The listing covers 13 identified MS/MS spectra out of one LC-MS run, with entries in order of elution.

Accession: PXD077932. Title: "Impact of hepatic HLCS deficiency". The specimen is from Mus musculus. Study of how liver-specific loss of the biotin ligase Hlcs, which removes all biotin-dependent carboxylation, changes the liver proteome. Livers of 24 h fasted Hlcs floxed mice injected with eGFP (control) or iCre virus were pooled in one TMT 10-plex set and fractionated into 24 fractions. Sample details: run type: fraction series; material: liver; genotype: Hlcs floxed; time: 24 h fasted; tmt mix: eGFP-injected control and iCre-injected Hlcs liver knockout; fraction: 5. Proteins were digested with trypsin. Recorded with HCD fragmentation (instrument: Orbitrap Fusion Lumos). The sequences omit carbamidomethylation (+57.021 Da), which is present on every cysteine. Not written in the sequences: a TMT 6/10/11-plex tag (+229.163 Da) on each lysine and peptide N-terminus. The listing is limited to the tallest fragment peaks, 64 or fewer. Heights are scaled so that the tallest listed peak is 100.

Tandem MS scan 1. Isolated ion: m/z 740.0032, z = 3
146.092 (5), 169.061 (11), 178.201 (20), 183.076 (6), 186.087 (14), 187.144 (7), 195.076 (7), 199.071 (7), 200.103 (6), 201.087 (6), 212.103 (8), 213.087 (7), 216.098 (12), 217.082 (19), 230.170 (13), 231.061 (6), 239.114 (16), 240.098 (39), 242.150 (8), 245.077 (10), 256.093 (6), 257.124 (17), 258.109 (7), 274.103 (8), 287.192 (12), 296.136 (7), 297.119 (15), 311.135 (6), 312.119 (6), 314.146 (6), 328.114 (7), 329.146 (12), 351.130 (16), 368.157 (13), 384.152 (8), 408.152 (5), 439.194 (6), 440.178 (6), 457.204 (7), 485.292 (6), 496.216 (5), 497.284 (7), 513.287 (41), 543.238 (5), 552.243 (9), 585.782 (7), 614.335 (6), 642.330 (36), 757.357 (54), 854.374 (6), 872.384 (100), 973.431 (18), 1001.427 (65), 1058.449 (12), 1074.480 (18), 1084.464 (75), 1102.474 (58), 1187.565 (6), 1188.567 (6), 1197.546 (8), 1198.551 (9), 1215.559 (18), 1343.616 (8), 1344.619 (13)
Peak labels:
ion	m/z
b1+	287.192
b3+	513.287
b4+	642.330
b5+	757.357
b6+	872.384
b7+	1001.427
b8+	1102.474
b9+	1215.559
b10+	1343.616
y2-H2O+	216.098
y2-NH3+	217.082
y3-NH3+	274.103
b6-H2O+	854.374
b8-H2O+	1084.464
b9-H2O+	1197.546
a3+	485.292
a4+	614.335
a7+	973.431
a8+	1074.480
a9+	1187.565
int AE-H2O	183.076
int QG	186.087
int QA	200.103
int AE	201.087
int DD	231.061
int EQ-H2O	240.098
int IQ	242.150
int ED	245.077
int QQ	257.124
int EQ	258.109
int QAE-H2O	311.135
int QQG	314.146
int QAE	329.146
int QAEQ	457.204
cleaved tag	230.170
a9+ 13C	1188.567
b9-H2O+ 13C	1198.551
b10+ 13C	1344.619
Sequences that fit:
1) GPEEDDETIQAEQQQGQS | confident, 99%
Chemical formula: C86[13C]4H141N24[15N]O40
Explained intensity: 77%
Cleavages seen: 9 of 17
Source protein: Evolutionarily conserved signaling intermediate in Toll pathway, mitochondrial (Ecsit, Q9QZH6)
Residues: 418-435
Observed mass: 2216.988 Da

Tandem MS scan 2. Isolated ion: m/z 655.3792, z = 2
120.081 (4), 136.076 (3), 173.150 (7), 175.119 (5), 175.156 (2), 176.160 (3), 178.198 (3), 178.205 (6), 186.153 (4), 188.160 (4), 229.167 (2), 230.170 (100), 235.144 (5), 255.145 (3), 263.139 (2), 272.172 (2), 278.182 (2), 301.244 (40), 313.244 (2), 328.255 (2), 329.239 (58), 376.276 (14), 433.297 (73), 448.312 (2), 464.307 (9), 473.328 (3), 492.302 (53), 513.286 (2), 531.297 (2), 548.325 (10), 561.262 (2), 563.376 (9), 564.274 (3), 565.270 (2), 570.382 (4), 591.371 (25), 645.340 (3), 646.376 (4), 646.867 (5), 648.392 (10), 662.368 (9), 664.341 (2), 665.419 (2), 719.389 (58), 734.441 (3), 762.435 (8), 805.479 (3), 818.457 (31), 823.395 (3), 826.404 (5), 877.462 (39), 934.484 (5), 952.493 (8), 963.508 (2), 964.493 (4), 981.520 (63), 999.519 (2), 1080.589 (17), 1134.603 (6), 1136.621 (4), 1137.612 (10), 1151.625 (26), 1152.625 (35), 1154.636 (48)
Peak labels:
ion	m/z
y1+	376.276
y2+	433.297
y3+	548.325
y4+	662.368
y5+	719.389
y6+	818.457
y7+	981.520
b1+	329.239
b2+	492.302
b3+	591.371
b4+	648.392
b5+	762.435
b6+	877.462
b7+	934.484
y3-NH3+	531.297
y4-NH3+	645.340
y7-H2O+	963.508
y7-NH3+	964.493
a1+	301.244
a2+	464.307
a3+	563.376
a5+	734.441
p-H2O++	646.376
p-NH3++	646.867
int YV-CO	235.144
int YV	263.139
Imm-Y	136.076
cleaved tag	230.170
Sequences that fit:
1) VYVGNDGK | confident, 99%
Chemical formula: C53[13C]8H98N12[15N]2O17
Explained intensity: 73%
Cleavages seen: 7 of 7
Source protein: Alpha-amylase 1 (Amy1, P00687)
Residues: 482-489
Observed mass: 1308.744 Da

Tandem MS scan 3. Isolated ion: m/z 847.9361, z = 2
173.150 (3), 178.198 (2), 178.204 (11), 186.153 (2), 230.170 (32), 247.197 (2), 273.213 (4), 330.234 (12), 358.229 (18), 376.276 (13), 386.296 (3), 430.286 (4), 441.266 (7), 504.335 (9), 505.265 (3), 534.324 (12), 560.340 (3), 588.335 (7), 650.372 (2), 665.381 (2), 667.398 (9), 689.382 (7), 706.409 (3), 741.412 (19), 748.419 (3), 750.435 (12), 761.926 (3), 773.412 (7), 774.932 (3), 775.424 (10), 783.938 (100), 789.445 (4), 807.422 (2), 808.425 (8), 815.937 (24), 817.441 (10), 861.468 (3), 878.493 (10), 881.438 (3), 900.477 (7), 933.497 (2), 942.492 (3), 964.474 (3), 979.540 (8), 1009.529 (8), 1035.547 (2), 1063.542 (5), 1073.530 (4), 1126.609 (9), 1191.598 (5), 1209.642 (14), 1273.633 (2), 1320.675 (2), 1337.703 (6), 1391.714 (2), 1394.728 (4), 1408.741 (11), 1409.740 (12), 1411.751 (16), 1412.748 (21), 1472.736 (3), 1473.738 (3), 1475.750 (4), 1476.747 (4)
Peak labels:
ion	m/z
y1+	376.276
y2+	504.335
y3+	667.398
y5+	942.492
b1+	358.229
b2+	505.265
b5+	881.438
y3-NH3+	650.372
y4-CH4SO+	750.435
y5-CH4SO+	878.493
y6-CH4SO+	979.540
y7-CH4SO+	1126.609
b2-CH4SO+	441.266
b3-CH4SO+	588.335
b4-CH4SO+	689.382
b5-CH4SO+	817.441
b6-CH4SO+	964.474
a1+	330.234
p-CH4SO++	815.937
cleaved tag	230.170
Sequences that fit:
1) QM(ox)FTQM(ox)YQK | fairly confident, 90%
Chemical formula: C69[13C]8H121N15[15N]2O21S2
Explained intensity: 36%
Cleavages seen: 7 of 8
Source protein: Annexin A7 (Anxa7, Q07076)
Residues: 431-439
Observed mass: 1693.858 Da

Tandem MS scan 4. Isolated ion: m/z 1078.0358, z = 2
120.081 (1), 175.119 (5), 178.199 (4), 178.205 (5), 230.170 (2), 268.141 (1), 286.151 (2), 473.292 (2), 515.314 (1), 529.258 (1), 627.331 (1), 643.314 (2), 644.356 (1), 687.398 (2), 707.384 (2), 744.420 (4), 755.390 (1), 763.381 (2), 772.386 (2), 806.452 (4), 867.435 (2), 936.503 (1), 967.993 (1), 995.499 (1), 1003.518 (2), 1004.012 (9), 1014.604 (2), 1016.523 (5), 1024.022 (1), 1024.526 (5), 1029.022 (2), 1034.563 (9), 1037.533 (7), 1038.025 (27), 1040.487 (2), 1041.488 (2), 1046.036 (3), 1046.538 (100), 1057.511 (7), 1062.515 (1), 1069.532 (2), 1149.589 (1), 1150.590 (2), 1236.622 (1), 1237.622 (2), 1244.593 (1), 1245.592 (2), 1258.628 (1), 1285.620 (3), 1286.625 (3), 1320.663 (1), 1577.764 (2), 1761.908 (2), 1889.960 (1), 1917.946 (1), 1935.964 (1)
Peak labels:
ion	m/z
y1+	175.119
y6+	707.384
y7+	806.452
y9+	1034.563
y10+	1149.589
y11+	1236.622
b2+	515.314
b3+	644.356
y2-NH3+	286.151
b3-NH3+	627.331
b4-NH3+	755.390
b7-CH4SO+	1057.511
b9-CH4SO+	1285.620
p-CH4SO++	1046.036
p-NH3++	1069.532
Imm-F	120.081
cleaved tag	230.170
y11+ 13C	1237.622
b9-CH4SO+ 13C	1286.625
Sequences that fit:
1) EREQM(ox)SDVEVGTFVQR | fairly confident, 90%
Chemical formula: C87[13C]4H148N25[15N]O32S
Explained intensity: 20%
Cleavages seen: 8 of 15
Source protein: Enoyl-CoA hydratase domain-containing protein 2, mitochondrial (Echdc2, Q3TLP5)
Residues: 102-117
Observed mass: 2154.057 Da

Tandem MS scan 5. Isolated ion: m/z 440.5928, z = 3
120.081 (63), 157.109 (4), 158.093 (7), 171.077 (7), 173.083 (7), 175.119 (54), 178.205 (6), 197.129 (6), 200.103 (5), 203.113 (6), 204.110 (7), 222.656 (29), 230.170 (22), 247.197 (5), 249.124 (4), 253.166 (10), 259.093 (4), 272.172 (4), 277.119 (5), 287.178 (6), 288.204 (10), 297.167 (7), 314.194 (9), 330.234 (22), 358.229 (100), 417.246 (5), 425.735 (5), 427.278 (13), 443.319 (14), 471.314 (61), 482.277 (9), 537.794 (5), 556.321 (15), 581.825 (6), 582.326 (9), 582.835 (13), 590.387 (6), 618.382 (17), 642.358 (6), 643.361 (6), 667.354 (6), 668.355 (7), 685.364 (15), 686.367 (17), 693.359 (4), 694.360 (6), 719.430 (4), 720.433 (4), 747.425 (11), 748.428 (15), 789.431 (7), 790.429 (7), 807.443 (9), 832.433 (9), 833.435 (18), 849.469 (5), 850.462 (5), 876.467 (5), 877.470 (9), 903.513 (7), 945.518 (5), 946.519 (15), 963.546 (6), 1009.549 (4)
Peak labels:
ion	m/z
y1+	175.119
y3++	222.656
y4++	287.178
b1+	358.229
b2+	471.314
b3+	618.382
b4+	747.425
b5+	876.467
y1-H2O+	157.109
y1-NH3+	158.093
y2-NH3+	314.194
y3-NH3+	427.278
y4-NH3+	556.321
y5-NH3+	685.364
y6-NH3+	832.433
y7-NH3+	945.518
a1+	330.234
a2+	443.319
a3+	590.387
a4+	719.430
int FE-CO	249.124
int EE	259.093
int FE	277.119
Imm-F	120.081
cleaved tag	230.170
Sequences that fit:
1) QLFEELRR | confident, 99%
Chemical formula: C56[13C]4H99N16[15N]O16
Explained intensity: 63%
Cleavages seen: 6 of 7
Observed mass: 1318.757 Da

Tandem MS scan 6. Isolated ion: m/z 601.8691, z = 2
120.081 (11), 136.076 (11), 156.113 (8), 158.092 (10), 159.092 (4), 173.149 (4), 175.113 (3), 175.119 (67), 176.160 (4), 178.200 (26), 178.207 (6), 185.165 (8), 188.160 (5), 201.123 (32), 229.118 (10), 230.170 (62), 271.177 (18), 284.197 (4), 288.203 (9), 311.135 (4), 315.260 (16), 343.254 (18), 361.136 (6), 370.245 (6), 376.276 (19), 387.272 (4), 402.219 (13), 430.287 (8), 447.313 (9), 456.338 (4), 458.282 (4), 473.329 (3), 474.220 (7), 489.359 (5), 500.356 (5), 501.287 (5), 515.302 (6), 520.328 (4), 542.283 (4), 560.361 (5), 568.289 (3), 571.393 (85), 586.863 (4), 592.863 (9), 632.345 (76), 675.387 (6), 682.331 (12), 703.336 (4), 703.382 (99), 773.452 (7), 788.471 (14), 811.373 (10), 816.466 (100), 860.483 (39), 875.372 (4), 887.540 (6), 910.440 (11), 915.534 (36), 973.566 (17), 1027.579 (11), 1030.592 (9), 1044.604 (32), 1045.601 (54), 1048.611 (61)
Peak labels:
ion	m/z
y1+	175.119
y2+	288.203
y3+	387.272
y4+	500.356
y5+	571.393
y7+	773.452
y8+	860.483
b1+	343.254
b2+	430.287
b4+	632.345
b5+	703.382
b6+	816.466
b7+	915.534
y1-NH3+	158.092
y2-NH3+	271.177
y3-NH3+	370.245
a1+	315.260
a5+	675.387
a6+	788.471
a7+	887.540
p-H2O++	592.863
int ALV	284.197
int SSDA	361.136
cleaved tag	230.170
Sequences that fit:
1) LSSDALVLR | confident, 99%
Chemical formula: C50[13C]4H96N13[15N]O16
Explained intensity: 61%
Cleavages seen: 7 of 8
Source protein: Ufm1-specific protease 2 (Ufsp2, Q99K23)
Residues: 40-48
Observed mass: 1201.724 Da

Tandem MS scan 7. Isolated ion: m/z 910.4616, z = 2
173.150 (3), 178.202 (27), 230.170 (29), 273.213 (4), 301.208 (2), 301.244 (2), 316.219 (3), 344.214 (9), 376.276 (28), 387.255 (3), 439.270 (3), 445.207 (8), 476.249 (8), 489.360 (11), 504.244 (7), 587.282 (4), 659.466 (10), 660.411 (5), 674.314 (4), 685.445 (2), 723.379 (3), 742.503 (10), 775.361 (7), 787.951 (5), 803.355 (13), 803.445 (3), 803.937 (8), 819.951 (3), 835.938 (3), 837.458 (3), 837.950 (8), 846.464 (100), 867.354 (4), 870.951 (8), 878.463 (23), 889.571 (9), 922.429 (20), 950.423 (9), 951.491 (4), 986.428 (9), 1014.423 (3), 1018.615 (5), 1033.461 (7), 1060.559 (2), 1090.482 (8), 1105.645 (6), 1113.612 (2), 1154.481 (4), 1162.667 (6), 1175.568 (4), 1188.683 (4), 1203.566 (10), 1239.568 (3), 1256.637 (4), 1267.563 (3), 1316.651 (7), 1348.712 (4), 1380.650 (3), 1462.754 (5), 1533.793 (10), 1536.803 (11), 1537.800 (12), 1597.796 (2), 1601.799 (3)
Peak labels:
ion	m/z
y1+	376.276
y2+	489.360
y4+	659.466
b1+	344.214
b2+	504.244
b5+	867.354
b6+	1014.423
y5-CH4SO+	742.503
y6-CH4SO+	889.571
y7-CH4SO+	1018.615
y8-CH4SO+	1105.645
b3-CH4SO+	587.282
b4-CH4SO+	674.314
b5-CH4SO+	803.355
b6-CH4SO+	950.423
b8-CH4SO+	1154.481
b9-CH4SO+	1267.563
b10-CH4SO+	1380.650
a1+	316.219
a2+	476.249
a6+	986.428
p-CH4SO++	878.463
cleaved tag	230.170
Sequences that fit:
1) NCM(ox)SEFM(ox)GLIK | confident, 99%
Chemical formula: C72[13C]8H132N16[15N]2O23S3
Explained intensity: 39%
Cleavages seen: 7 of 10
Source protein: Homogentisate 1,2-dioxygenase (Hgd, O09173)
Residues: 337-347
Observed mass: 1818.909 Da

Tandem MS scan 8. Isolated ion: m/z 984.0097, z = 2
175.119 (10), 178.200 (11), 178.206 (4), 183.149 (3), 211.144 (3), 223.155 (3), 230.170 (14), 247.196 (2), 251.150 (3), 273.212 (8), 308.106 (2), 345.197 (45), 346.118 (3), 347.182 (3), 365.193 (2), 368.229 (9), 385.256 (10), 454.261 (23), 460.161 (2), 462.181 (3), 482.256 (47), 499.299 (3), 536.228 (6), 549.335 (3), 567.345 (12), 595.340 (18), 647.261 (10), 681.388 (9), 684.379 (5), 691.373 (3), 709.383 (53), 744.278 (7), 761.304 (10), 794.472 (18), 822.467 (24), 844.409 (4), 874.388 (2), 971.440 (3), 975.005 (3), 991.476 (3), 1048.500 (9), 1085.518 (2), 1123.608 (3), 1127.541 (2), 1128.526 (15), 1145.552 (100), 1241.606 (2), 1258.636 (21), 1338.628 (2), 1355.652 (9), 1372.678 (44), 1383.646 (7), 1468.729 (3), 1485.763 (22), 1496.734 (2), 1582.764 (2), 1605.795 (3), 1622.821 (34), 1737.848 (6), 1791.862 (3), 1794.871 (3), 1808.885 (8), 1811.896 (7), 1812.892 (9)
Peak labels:
ion	m/z
y1+	175.119
y3+	385.256
y4+	499.299
y6+	684.379
y7+	844.409
y8+	991.476
y9+	1048.500
y10+	1145.552
y11+	1258.636
y12+	1372.678
y13+	1485.763
y14+	1622.821
b1+	345.197
b2+	482.256
b3+	595.340
b4+	709.383
b5+	822.467
b8+	1123.608
b11+	1468.729
b12+	1582.764
y3-NH3+	368.229
y10-NH3+	1128.526
y11-NH3+	1241.606
y12-NH3+	1355.652
y14-NH3+	1605.795
b4-H2O+	691.373
a2+	454.261
a3+	567.345
a4+	681.388
a5+	794.472
p-H2O++	975.005
int LP-CO	183.149
int LP	211.144
int HI-CO	223.155
int HI	251.150
int FC	308.106
int CGQ	346.118
int HIN	365.193
int CGQN	460.161
int PGFC	462.181
int PGFCGQ	647.261
cleaved tag	230.170
Sequences that fit:
1) DHINLPGFCGQNPLR | confident, 99%
Chemical formula: C83[13C]4H136N25[15N]O24S
Explained intensity: 85%
Cleavages seen: 12 of 14
Observed mass: 1966.005 Da

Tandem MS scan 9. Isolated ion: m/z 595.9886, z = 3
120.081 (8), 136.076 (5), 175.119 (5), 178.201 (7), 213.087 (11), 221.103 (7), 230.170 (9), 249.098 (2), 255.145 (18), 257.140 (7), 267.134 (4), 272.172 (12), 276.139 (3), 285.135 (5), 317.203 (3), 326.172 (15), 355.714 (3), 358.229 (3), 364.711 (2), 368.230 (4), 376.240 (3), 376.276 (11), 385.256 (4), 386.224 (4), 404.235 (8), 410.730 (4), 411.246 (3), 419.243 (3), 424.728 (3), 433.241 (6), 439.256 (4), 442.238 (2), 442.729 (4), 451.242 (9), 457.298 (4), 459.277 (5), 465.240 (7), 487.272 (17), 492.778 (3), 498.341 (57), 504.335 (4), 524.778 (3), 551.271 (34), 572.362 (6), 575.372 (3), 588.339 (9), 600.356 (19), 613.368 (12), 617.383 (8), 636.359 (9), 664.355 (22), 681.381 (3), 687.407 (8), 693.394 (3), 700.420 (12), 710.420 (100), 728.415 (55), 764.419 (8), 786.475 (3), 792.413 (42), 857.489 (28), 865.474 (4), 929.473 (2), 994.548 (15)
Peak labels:
ion	m/z
y1+	175.119
y2+	272.172
y3+	385.256
y4+	498.341
y5+	613.368
y6+	710.420
y6++	355.714
y7+	857.489
y8+	994.548
b1+	317.203
b2+	404.235
b3+	551.271
b4+	664.355
b5+	792.413
b6+	929.473
b6++	465.240
y2-NH3+	255.145
y3-NH3+	368.230
y6-NH3+	693.394
b2-H2O+	386.224
b3-CH4SO+	487.272
b4-CH4SO+	600.356
b5-CH4SO+	728.415
b6-CH4SO+	865.474
a2+	376.240
a4+	636.359
a5+	764.419
int PD	213.087
int HF-CO	257.140
int HF	285.135
int PDI	326.172
int PDIL	439.256
Imm-F	120.081
cleaved tag	230.170
Sequences that fit:
1) SSM(ox)LQHFPDILPR | confident, 99%
Chemical formula: C77[13C]4H129N20[15N]O22S
Explained intensity: 79%
Cleavages seen: 12 of 12
Source protein: Alpha-tocopherol transfer protein (Ttpa, Q8BWP5)
Residues: 231-243
Observed mass: 1784.944 Da

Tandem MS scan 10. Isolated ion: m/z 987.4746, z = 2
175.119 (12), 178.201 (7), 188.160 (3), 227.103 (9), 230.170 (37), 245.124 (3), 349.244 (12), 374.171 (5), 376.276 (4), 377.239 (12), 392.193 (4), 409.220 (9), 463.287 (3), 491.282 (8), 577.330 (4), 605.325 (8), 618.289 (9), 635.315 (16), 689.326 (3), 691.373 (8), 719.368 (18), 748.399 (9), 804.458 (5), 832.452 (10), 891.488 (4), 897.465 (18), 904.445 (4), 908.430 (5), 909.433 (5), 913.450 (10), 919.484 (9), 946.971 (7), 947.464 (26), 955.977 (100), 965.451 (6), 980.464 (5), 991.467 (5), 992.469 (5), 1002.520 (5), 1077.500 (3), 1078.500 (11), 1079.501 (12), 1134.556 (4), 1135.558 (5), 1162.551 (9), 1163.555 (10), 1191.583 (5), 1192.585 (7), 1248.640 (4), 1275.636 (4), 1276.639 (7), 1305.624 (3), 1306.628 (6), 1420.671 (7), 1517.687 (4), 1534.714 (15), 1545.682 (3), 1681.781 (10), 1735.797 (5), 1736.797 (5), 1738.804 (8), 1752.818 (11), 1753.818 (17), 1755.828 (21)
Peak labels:
ion	m/z
y1+	175.119
y3+	409.220
y5+	635.315
y6+	748.399
y7+	908.430
b1+	377.239
b2+	491.282
b3+	605.325
b4+	719.368
b5+	832.452
b6+	919.484
y2-NH3+	245.124
y3-NH3+	392.193
y5-NH3+	618.289
y8-CH4SO+	991.467
y9-CH4SO+	1078.500
y10-CH4SO+	1191.583
y11-CH4SO+	1305.624
b7-CH4SO+	1002.520
b8-CH4SO+	1162.551
b9-CH4SO+	1275.636
a1+	349.244
a2+	463.287
a3+	577.330
a4+	691.373
a5+	804.458
a6+	891.488
int PEF	374.171
cleaved tag	230.170
y7+ 13C	909.433
y8-CH4SO+ 13C	992.469
y9-CH4SO+ 13C	1079.501
b8-CH4SO+ 13C	1163.555
y10-CH4SO+ 13C	1192.585
Sequences that fit:
1) FNNNLSM(ox)CLPEFSR | confident, 99%
Chemical formula: C82[13C]4H133N22[15N]O26S2
Explained intensity: 46%
Cleavages seen: 11 of 13
Source protein: Kynurenine 3-monooxygenase (Kmo, Q91WN4)
Residues: 334-347
Observed mass: 1972.935 Da

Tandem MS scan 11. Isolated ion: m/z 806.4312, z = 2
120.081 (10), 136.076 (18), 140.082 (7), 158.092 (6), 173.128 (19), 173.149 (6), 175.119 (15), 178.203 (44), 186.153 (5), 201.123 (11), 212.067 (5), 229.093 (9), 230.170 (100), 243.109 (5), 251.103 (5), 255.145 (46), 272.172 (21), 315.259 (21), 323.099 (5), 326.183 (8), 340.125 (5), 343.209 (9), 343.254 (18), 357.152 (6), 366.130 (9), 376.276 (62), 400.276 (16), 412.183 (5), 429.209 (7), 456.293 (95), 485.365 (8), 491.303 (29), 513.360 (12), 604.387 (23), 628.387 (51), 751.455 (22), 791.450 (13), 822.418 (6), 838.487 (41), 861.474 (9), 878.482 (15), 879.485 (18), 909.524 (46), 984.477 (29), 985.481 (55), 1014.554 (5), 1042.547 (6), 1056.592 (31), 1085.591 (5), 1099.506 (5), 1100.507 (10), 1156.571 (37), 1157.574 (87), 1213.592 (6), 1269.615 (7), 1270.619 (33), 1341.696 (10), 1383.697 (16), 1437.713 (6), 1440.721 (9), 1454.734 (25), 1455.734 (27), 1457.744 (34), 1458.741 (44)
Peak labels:
ion	m/z
y1+	175.119
y2+	272.172
y3+	343.209
y4+	456.293
y8+	984.477
y9+	1099.506
y11+	1269.615
b1+	343.254
b2+	400.276
b3+	513.360
b4+	628.387
b5+	791.450
b6+	878.482
b8+	1156.571
y1-NH3+	158.092
y2-NH3+	255.145
y3-NH3+	326.183
a1+	315.259
a3+	485.365
int DYS	366.130
Imm-Y	136.076
cleaved tag	230.170
Sequences that fit:
1) LGLDYSYDLAPR | confident, 99%
Chemical formula: C71[13C]4H115N16[15N]O22
Explained intensity: 41%
Cleavages seen: 10 of 11
Source protein: Phospholipase B-like 1 (Plbd1, Q8VCI0)
Residues: 423-434
Observed mass: 1610.848 Da

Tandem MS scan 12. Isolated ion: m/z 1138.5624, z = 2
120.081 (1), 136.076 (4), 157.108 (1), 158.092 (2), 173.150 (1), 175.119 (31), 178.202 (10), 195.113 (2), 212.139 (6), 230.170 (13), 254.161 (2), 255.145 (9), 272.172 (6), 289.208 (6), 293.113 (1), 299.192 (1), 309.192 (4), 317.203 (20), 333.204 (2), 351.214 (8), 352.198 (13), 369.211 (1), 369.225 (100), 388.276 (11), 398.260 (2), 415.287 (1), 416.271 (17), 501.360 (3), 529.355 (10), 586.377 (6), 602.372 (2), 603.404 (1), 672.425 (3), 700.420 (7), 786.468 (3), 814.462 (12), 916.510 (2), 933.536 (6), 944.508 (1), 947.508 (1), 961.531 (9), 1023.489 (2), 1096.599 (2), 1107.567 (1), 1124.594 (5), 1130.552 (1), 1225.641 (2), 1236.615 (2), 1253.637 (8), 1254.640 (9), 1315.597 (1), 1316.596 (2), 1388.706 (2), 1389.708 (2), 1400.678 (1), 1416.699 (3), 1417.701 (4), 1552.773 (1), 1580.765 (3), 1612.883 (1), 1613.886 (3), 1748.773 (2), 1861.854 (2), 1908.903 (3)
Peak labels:
ion	m/z
y1+	175.119
y2+	272.172
y3+	369.225
y8+	1023.489
y10+	1315.597
b1+	317.203
b2+	416.271
b3+	529.355
b4+	586.377
b5+	700.420
b6+	814.462
b7+	961.531
b8+	1124.594
b9+	1253.637
b10+	1416.699
y1-H2O+	157.108
y1-NH3+	158.092
y2-H2O+	254.161
y2-NH3+	255.145
y3-H2O+	351.214
y3-NH3+	352.198
b2-H2O+	398.260
b7-NH3+	944.508
b8-NH3+	1107.567
b9-NH3+	1236.615
a1+	289.208
a2+	388.276
a3+	501.360
a5+	672.425
a6+	786.468
a7+	933.536
a8+	1096.599
a9+	1225.641
a10+	1388.706
int PP	195.113
int YE	293.113
Imm-F	120.081
Imm-Y	136.076
cleaved tag	230.170
b9+ 13C	1254.640
y10+ 13C	1316.596
a10+ 13C	1389.708
b10+ 13C	1417.701
Sequences that fit:
1) SVLGNNFYEYYVNDPPR | confident, 99%
Chemical formula: C102[13C]4H151N24[15N]O31
Explained intensity: 87%
Cleavages seen: 13 of 16
Source protein: GTP cyclohydrolase 1 feedback regulatory protein (Gchfr, P99025)
Residues: 38-54
Observed mass: 2275.110 Da

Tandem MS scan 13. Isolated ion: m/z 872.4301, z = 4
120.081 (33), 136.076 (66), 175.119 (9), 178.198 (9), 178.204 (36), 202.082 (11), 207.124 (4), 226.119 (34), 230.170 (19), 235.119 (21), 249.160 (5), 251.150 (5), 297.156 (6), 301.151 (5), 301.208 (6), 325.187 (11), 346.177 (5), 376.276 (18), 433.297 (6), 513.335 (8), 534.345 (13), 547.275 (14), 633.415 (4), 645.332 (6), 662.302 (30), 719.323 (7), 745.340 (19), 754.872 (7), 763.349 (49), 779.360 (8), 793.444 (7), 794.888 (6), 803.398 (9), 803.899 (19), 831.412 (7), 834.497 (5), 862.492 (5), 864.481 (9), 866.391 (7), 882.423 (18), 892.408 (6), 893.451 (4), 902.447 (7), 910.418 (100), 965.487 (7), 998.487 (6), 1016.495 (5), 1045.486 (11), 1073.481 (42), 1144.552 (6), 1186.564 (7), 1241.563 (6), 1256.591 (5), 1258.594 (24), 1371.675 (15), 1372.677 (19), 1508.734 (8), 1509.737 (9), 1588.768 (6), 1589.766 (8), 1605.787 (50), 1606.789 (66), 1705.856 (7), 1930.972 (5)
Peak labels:
ion	m/z
y1+	175.119
y5+	645.332
y6+	831.412
y7+	902.447
y8+	1016.495
y9+	1144.552
y10+	1258.594
y11+	1371.675
y12+	1508.734
y12++	754.872
y13+	1605.787
y13++	803.398
y16++	965.487
b1+	301.208
b3+	547.275
b4+	662.302
b5+	763.349
b6+	910.418
b7+	1073.481
b8+	1186.564
y8-H2O+	998.487
y10-NH3+	1241.563
y13-NH3+	1588.768
y13-NH3++	794.888
b5-H2O+	745.340
b6-H2O+	892.408
a6+	882.423
a7+	1045.486
int SN	202.082
int PH-CO	207.124
int PQ	226.119
int PH	235.119
int HL	251.150
int APQ	297.156
int SNV	301.151
int PQV	325.187
Imm-F	120.081
Imm-Y	136.076
cleaved tag	230.170
y11+ 13C	1372.677
y12+ 13C	1509.737
y13-NH3+ 13C	1589.766
y13+ 13C	1606.789
Sequences that fit:
1) AMDDTFYLSNVAPQVPHLNQNAWNNLER | confident, 99%
Chemical formula: C151[13C]4H233N42[15N]O47S
Explained intensity: 81%
Cleavages seen: 18 of 27
Source protein: Endonuclease G, mitochondrial (Endog, O08600)
Residues: 151-178
Observed mass: 3485.691 Da